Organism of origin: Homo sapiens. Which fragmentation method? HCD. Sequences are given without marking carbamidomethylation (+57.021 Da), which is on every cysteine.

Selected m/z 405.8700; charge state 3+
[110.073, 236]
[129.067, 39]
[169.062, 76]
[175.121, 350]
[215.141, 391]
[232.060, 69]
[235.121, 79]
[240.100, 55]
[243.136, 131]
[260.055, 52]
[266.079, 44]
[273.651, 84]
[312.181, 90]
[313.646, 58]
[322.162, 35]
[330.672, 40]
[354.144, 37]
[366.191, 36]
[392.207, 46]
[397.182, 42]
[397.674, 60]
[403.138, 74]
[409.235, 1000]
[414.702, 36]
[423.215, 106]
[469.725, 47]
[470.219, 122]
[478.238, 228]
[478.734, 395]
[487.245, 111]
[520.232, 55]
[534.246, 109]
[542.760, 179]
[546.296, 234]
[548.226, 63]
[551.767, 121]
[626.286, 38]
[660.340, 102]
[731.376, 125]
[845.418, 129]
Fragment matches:
175.121  y(1) +R
312.181  y(2) +H
409.235  y(3) +P
546.296  y(4) +H
273.651  y(4)^2
660.340  y(5) +N
330.672  y(5)^2
731.376  y(6) +A
366.191  y(6)^2
845.418  y(7) +N
423.215  y(7)^2
487.245  y(8)^2 +Q
551.767  y(9)^2 +E
243.136  b(2) +LE
392.207  y(3)-NH3
322.162  y(5)-NH3^2
414.702  y(7)-NH3^2
478.734  y(8)-NH3^2
542.760  y(9)-H2O^2
215.141  a(2)
235.121  int HP
110.073  immonium H
Call: LEQNANHPHR (very likely, 90%)
Modifications: none | Molecular formula: C50H78N20O16 | Mass error: -1.9 ppm | Cleavages seen: 9 of 9 | Source protein: BAG family molecular chaperone regulator 5 (BAG5, Q9UL15) | Protein positions: 82-91